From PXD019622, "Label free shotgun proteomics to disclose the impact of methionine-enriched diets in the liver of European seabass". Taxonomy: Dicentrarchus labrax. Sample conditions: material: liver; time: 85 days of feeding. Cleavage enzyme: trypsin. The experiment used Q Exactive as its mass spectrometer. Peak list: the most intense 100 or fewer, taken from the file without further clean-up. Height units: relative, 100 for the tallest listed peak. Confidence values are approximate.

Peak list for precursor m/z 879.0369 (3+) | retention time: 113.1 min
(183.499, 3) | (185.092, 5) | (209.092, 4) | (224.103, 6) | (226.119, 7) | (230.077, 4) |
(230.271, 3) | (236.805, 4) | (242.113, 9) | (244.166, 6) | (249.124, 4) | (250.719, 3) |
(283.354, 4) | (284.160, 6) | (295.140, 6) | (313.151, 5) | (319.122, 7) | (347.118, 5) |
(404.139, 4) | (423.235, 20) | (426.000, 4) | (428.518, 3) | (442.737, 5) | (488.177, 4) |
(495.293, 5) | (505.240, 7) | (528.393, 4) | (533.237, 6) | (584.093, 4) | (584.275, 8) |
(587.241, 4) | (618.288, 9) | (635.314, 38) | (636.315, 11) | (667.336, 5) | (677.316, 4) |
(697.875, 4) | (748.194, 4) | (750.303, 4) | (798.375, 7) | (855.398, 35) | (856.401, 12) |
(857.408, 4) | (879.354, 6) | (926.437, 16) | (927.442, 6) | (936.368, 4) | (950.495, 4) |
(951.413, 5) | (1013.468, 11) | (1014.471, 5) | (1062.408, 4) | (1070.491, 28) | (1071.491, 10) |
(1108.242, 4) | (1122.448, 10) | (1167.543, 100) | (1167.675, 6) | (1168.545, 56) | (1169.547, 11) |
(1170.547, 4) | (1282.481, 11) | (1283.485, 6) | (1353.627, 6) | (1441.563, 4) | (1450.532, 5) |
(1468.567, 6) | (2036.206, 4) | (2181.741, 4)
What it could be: {"NKDGGDYEGWC[Carbamidomethyl]WPGSAGYPDFTR": "very strong, 99%"}
Mods: carbamidomethylation on C11
Calculated monoisotopic mass: 2634.0870 Da
Share of listed intensity explained: 78%
Backbone bonds with an ion: 13 of 22
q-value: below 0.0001
Protein match: Neutral alpha-glucosidase AB (ganabb, A0A8P4GE01)
Residues: 507-529
Taxon: Dicentrarchus labrax
Precursor neutral mass: 2634.089 Da
Residues the ladder does not order: N1-D6, E8-G9, P19-D20, F21-R23
Marked peaks:
internal PGS-H2O: 224.103
b2-NH3: 226.119
internal DGG: 230.077
internal PGS: 242.113
internal FT: 249.124
internal PGSA: 313.151
internal WC[Carbamidomethyl]-CO: 319.122
internal WC[Carbamidomethyl]: 347.118
internal GWC[Carbamidomethyl]: 404.139
y3: 423.235
internal PGSAGY: 533.237
y11^2: 584.275
b6: 587.241
y5-NH3: 618.288
y5: 635.314
y5+i: 636.315
y12^2: 677.316
b7: 750.303
y6: 798.375
y7: 855.398
y7+i: 856.401
y7+2i: 857.408
y8: 926.437
y8+i: 927.442
b9: 936.368
y9: 1013.468
y9+i: 1014.471
y10: 1070.491
y10+i: 1071.491
b10: 1122.448
y11: 1167.543
y11+i: 1168.545
y11+2i: 1169.547
y11+3i: 1170.547
b11: 1282.481
b11+i: 1283.485
y12: 1353.627
b12: 1468.567